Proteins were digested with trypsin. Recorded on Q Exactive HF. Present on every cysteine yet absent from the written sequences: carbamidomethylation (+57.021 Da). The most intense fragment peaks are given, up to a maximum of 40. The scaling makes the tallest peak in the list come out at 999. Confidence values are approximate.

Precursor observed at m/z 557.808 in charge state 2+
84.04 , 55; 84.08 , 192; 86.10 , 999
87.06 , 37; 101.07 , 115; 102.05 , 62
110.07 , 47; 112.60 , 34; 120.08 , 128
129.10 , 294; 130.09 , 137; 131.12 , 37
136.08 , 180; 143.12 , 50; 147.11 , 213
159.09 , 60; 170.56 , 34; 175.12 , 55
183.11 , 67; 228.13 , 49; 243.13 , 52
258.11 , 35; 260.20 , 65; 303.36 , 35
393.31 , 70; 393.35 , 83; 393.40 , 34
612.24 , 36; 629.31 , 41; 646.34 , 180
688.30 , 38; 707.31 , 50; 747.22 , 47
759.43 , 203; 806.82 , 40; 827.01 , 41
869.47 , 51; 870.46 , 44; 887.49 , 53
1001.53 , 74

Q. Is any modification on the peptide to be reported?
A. No.

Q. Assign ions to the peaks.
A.
147.11 y1 +K
260.20 y2 +L
646.34 y5 +EEQ
759.43 y6 +L
887.49 y7 +Q
1001.53 y8 +N
228.13 b2 +IN
129.10 y1-18
130.09 y1-17
629.31 y5-17
869.47 y7-18
870.46 y7-17
243.13 int(LE)
258.11 int(EQ)
84.04 imm(E-18)
84.08 imm(K-17)
86.10 imm(L/I)
87.06 imm(N)
101.07 imm(Q)
102.05 imm(E)

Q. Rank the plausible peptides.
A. INQLEEQLK
Match confidence: high

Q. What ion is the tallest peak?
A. Ion imm(L/I) is the peak at m/z 86.10: the immonium ion of leucine or isoleucine.

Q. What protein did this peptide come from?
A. Tropomyosin-2 (P42638), residues 141 to 149 (shared; other genes: 4).

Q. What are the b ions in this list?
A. b2.